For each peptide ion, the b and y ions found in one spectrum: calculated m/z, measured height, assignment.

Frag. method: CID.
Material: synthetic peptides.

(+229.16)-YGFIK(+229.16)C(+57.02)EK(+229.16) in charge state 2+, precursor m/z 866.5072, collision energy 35
mass:376.276 rel_int:60 ion:y1
mass:393.234 rel_int:33 ion:b1
mass:450.255 rel_int:21 ion:b2
mass:505.318 rel_int:22 ion:y2
mass:511.807 rel_int:20 ion:y4^2
mass:534.336 rel_int:9 ion:b5^2
mass:568.349 rel_int:11 ion:y5^2
mass:597.323 rel_int:64 ion:b3
mass:641.883 rel_int:11 ion:y6^2
mass:665.349 rel_int:85 ion:y3
mass:670.394 rel_int:100 ion:y7^2
mass:678.873 rel_int:65 ion:b7^2
mass:710.407 rel_int:42 ion:b4
mass:1022.607 rel_int:88 ion:y4
mass:1067.665 rel_int:43 ion:b5
mass:1135.691 rel_int:68 ion:y5
mass:1282.759 rel_int:19 ion:y6
mass:1339.781 rel_int:86 ion:y7
mass:1356.739 rel_int:75 ion:b7

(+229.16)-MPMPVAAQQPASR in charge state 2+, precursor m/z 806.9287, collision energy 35
mass:333.188 rel_int:13 ion:y3
mass:343.683 rel_int:2 ion:y6^2
mass:361.211 rel_int:36 ion:b1
mass:414.720 rel_int:2 ion:y8^2
mass:430.241 rel_int:10 ion:y4
mass:458.263 rel_int:3 ion:b2
mass:512.780 rel_int:9 ion:y10^2
mass:558.299 rel_int:3 ion:y5
mass:578.301 rel_int:2 ion:y11^2
mass:589.304 rel_int:14 ion:b3
mass:686.358 rel_int:5 ion:y6
mass:757.395 rel_int:12 ion:y7
mass:785.425 rel_int:16 ion:b5
mass:828.432 rel_int:10 ion:y8
mass:856.462 rel_int:5 ion:b6
mass:927.501 rel_int:4 ion:y9
mass:1024.553 rel_int:24 ion:y10
mass:1055.558 rel_int:4 ion:b8
mass:1155.594 rel_int:4 ion:y11
mass:1183.616 rel_int:11 ion:b9
mass:1252.647 rel_int:100 ion:y12
mass:1438.738 rel_int:4 ion:b12

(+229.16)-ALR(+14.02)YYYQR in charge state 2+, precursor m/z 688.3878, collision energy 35
mass:301.207 rel_int:22 ion:b1
mass:303.178 rel_int:3 ion:y2
mass:374.239 rel_int:4 ion:b4^2
mass:414.291 rel_int:22 ion:b2
mass:455.771 rel_int:8 ion:b5^2
mass:466.241 rel_int:6 ion:y3
mass:481.746 rel_int:4 ion:y6^2
mass:537.303 rel_int:15 ion:b6^2
mass:538.288 rel_int:6 ion:y7^2
mass:584.408 rel_int:14 ion:b3
mass:601.332 rel_int:100 ion:b7^2
mass:629.304 rel_int:14 ion:y4
mass:747.471 rel_int:4 ion:b4
mass:792.367 rel_int:31 ion:y5
mass:910.535 rel_int:9 ion:b5
mass:962.484 rel_int:2 ion:y6
mass:1073.598 rel_int:17 ion:b6
mass:1075.568 rel_int:12 ion:y7
mass:1201.657 rel_int:88 ion:b7

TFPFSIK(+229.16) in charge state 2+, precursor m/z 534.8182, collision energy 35
mass:249.123 rel_int:1 ion:b2
mass:376.276 rel_int:6 ion:y1
mass:410.760 rel_int:100 ion:y5^2
mass:489.360 rel_int:2 ion:y2
mass:576.392 rel_int:3 ion:y3
mass:693.361 rel_int:2 ion:b6
mass:723.460 rel_int:1 ion:y4
mass:820.513 rel_int:5 ion:y5

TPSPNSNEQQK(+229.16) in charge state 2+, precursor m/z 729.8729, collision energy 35
mass:286.140 rel_int:2 ion:b3
mass:376.276 rel_int:24 ion:y1
mass:383.193 rel_int:1 ion:b4
mass:481.759 rel_int:2 ion:y6^2
mass:497.235 rel_int:3 ion:b5
mass:504.334 rel_int:21 ion:y2
mass:538.780 rel_int:7 ion:y7^2
mass:584.267 rel_int:4 ion:b6
mass:587.307 rel_int:100 ion:y8^2
mass:630.823 rel_int:61 ion:y9^2
mass:632.393 rel_int:25 ion:y3
mass:679.349 rel_int:16 ion:y10^2
mass:698.310 rel_int:10 ion:b7
mass:761.435 rel_int:12 ion:y4
mass:827.353 rel_int:5 ion:b8
mass:875.478 rel_int:13 ion:y5
mass:955.412 rel_int:2 ion:b9
mass:962.510 rel_int:17 ion:y6
mass:1076.553 rel_int:4 ion:y7
mass:1083.470 rel_int:4 ion:b10
mass:1173.606 rel_int:16 ion:y8
mass:1260.638 rel_int:13 ion:y9